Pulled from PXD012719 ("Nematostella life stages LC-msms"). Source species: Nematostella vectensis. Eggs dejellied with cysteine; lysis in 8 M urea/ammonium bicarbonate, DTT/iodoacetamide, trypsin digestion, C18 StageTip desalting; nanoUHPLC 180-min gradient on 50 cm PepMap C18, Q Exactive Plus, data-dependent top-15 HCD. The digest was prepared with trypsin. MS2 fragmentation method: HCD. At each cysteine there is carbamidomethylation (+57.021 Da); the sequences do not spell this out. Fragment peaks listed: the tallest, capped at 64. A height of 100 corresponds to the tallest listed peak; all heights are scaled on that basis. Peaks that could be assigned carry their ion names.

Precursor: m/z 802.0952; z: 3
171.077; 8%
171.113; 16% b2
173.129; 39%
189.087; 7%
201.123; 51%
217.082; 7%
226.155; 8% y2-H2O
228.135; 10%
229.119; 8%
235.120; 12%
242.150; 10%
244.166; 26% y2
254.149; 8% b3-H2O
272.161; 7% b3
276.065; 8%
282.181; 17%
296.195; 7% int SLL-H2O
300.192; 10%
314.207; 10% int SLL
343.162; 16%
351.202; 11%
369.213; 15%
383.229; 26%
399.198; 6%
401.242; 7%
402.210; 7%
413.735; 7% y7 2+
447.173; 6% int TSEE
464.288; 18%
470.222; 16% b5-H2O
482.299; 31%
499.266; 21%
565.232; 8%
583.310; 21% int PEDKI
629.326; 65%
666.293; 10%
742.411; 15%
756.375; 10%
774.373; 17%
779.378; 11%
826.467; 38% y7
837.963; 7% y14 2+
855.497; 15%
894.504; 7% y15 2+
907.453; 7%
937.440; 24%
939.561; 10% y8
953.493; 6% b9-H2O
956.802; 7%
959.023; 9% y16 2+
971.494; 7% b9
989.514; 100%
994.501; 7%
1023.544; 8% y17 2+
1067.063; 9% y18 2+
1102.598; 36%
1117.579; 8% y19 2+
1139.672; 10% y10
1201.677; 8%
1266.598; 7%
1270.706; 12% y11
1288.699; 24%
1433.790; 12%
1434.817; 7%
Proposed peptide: GLTSEEIQIYMSLLPEDKIPK
Reliability: high, 99%
PTMs: none; Formula: C108H178N24O35S; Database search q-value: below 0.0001; Observed mass: 2403.264 Da